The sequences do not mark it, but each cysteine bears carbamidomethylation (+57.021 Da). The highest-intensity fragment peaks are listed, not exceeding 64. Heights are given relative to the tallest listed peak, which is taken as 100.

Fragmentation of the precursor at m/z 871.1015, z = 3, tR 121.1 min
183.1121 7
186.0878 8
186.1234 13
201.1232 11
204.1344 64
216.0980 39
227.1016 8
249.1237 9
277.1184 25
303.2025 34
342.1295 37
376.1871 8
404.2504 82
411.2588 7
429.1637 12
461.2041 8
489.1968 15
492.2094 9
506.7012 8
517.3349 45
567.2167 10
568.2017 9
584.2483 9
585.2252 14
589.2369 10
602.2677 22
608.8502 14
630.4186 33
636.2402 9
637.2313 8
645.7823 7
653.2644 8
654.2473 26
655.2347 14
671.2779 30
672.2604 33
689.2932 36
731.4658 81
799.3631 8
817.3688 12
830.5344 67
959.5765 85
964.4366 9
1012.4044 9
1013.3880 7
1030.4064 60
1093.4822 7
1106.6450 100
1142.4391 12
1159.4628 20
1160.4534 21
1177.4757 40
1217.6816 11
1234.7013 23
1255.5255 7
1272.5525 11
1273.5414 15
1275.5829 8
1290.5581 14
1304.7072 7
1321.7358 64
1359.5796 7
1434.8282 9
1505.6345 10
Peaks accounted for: y2 204.1344, y3 303.2025, y4 404.2504, y5 517.3349, y6 630.4186, y7 731.4658, y8 830.5344, y9 959.5765, y10 1106.6450, y11 1234.7013, y12 1321.7358, y13 1434.8282, b2 186.0878, b11 1030.4064, b12 1177.4757, b13 1290.5581, y2-18 186.1234, y11-17 1217.6816, y11-18^2+ 608.8502, y12-17 1304.7072, b7-18 584.2483, b7-17 585.2252, b8-18 671.2779, b8-17 672.2604, b11-18 1012.4044, b11-17 1013.3880, b12-18 1159.4628, b12-17 1160.4534, b13-18 1272.5525, b13-17 1273.5414, b14-18 1359.5796, internal LS-18 183.1121, internal LS 201.1232, internal NT 216.0980, internal PE 227.1016, internal FE-28 249.1237, internal FE 277.1184, internal PED 342.1295, internal DFL 376.1871, internal SPED 429.1637, internal PEDF 489.1968, internal SQFE 492.2094
Sequences that fit:
  ANGGSNTSPEDFLSQFEVTLLTVGK - 0.99
Modifications: none; Formula: C114H179N29O41; Error: +0.5 ppm; Explained intensity: 83%; Cleavages seen: 14 of 24; Taxon: Bacillus subtilis; Stretches of unproven order: A1-N2, G3-D11, G24-K25

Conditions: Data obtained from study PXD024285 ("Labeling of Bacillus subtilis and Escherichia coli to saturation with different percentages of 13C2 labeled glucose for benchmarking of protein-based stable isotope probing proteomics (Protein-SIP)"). Species listed for the study: Escherichia coli and Bacillus subtilis subsp. subtilis 6051-HGW. The sample: strain: ATCC 6051; material: cells; medium: Bacillus minimal medium with glucose; treatment: glucose-2-13C labeling; dose: 0% 13C2 glucose (natural abundance). The peptides come from proteins digested with trypsin. Mass spectrometer: Q Exactive Plus. Fragmentation method: HCD.